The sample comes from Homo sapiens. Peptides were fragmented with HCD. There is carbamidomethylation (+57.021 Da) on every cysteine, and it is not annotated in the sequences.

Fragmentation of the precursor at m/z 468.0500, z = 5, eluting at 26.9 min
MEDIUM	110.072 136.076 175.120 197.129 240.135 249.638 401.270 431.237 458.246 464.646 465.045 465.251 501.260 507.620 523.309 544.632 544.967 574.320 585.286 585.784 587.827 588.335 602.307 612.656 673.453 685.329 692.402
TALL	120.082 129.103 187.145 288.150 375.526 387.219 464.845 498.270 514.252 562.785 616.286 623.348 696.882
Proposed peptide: RMVNDAEKFAEEDKKLKER, confident, 99%
Molecular formula: C99H166N30O33S
Monoisotopic mass: 2335.1954 Da
Precursor error: +7.8 ppm
Bonds covered: 11 of 18
Source protein: Endoplasmic reticulum chaperone BiP (HSPA5, P11021)
Protein positions: 540-558
Taxon: Homo sapiens
Observed mass: 2335.214 Da
Fragment ions:
| m/z | ion |
|---|---|
| 120.082 | imm F |
| 175.120 | y(1) |
| 288.150 | b(2) |
| 387.219 | b(3) |
| 401.270 | y(6) 2+ |
| 464.646 | p-NH3 5+ |
| 464.845 | p-NH3 5+ iso1 |
| 465.045 | p-NH3 5+ iso2 |
| 501.260 | b(4) |
| 507.620 | y(12) 3+ |
| 523.309 | y(8) 2+ |
| 574.320 | y(14) 3+ |
| 587.827 | y(9) 2+ |
| 612.656 | y(15) 3+ |
| 616.286 | b(5) |
| 623.348 | y(10) 2+ |
| 696.882 | y(11) 2+ |